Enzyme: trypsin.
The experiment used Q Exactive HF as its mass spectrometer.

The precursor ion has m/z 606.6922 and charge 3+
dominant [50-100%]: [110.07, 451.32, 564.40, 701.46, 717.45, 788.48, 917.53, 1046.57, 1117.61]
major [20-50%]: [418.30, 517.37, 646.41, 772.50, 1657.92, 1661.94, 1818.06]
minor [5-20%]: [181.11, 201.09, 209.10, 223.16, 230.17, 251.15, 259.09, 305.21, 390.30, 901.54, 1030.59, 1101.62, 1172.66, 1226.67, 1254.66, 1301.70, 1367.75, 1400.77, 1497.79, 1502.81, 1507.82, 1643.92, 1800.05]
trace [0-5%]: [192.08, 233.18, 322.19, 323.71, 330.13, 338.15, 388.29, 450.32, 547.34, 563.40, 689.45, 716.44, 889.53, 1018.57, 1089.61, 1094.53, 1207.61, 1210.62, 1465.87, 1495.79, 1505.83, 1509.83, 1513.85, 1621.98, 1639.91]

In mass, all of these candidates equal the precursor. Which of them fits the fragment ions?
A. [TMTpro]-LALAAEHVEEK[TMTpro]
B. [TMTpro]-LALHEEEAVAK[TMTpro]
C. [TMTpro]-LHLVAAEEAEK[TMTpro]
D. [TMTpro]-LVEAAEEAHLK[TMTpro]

D fits best. For the b and y ions, the match counts are 4 for A, 4 for B, 4 for C and 20 for D.

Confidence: 99%
Interpreted peaks: 110.07 = H immonium, 564.40 = y2, 451.32 = y1, 701.46 = y3, 717.45 = b4, 788.48 = b5, 1117.61 = b8, 1046.57 = b7, 917.53 = b6, 1818.06 = precursor, 646.41 = b3, 772.50 = y4, 418.30 = b1, 517.37 = b2, 1254.66 = b9, 1226.67 = a9, 1301.70 = y9, 1400.77 = y10, 209.10 = internal-AH, 901.54 = y5, 305.21 = cleaved tag, 251.15 = internal-HL, 201.09 = internal-EA, 223.16 = internal-HL-CO, 1030.59 = y6, 1101.62 = y7, 259.09 = internal-EE, 1367.75 = b10, 1172.66 = y8, 181.11 = internal-AH-CO, 390.30 = a1, 1018.57 = a7, 889.53 = a6, 338.15 = internal-EAH, 330.13 = internal-AEE, 1089.61 = a8, 322.19 = internal-AHL, 689.45 = a4